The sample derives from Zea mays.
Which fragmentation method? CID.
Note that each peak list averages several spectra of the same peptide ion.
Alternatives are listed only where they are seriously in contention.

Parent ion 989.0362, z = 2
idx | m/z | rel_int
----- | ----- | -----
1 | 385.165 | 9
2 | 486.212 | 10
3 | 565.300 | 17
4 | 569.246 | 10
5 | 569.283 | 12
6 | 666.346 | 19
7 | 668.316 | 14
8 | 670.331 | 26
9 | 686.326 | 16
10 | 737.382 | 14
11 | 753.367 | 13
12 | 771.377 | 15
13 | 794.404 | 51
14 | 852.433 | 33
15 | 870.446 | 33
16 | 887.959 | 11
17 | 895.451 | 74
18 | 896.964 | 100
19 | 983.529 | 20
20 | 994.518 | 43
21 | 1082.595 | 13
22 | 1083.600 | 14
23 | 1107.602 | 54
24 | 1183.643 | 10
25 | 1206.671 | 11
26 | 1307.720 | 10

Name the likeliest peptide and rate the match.
ALPASETTVLVTGATGYIGR
Conf.: 99%

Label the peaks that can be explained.
565.300	y5
666.346	y6
737.382	y7
794.404	y8
895.451	y9
994.518	y10
1107.602	y11
1206.671	y12
1307.720	y13
896.964	y18^2+
569.283	b6
670.331	b7
771.377	b8
870.446	b9
983.529	b10
1082.595	b11
1183.643	b12
887.959	y18-H2O^2+
753.367	b8-H2O
852.433	b9-H2O
385.165	internal PASE
486.212	internal PASET
1083.600	b11 13C

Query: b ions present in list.
b6, b7, b8, b9, b10, b11 and b12.

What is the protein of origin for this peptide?
Divinyl chlorophyllide a 8-vinyl-reductase, chloroplastic (DVR, B6SZW0), residues 63 to 82.

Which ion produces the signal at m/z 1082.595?
The signal at m/z 1082.595 corresponds to b11, namely the first 11 residues (ALPASETTVLV), charge 1+.